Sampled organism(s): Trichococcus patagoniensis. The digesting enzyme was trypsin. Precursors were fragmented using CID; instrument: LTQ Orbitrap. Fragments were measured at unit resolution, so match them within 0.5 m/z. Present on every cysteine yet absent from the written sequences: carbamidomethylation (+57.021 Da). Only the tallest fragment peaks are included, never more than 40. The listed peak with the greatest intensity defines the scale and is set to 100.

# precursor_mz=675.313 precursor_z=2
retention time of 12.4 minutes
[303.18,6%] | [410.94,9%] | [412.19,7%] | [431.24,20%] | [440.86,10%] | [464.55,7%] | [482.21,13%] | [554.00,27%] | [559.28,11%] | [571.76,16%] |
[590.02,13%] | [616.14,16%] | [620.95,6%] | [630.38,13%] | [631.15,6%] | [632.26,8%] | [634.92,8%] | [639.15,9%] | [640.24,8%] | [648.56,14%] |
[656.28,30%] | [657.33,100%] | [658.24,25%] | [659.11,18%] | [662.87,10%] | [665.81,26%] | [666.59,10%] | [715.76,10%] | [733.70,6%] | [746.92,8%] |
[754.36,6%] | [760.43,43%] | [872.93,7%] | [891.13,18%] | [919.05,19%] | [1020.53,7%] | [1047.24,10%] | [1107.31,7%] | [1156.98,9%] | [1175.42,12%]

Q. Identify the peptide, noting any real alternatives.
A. EISEMSGGQQQR
Confidence: secure

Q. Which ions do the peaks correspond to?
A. 303.18 y2; 559.28 y4; 616.14 y5; 760.43 y7; 891.13 y8; 1020.53 y9; 1107.31 y10; 554.00 y10++; 590.02 b5; 919.05 b9; 1047.24 b10; 1175.42 b11; 440.86 b4-H2O; 431.24 y3 or a4

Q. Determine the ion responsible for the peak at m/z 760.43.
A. mz=760.43; ion=y7; description=the last 7 residues (SGGQQQR), charge 1+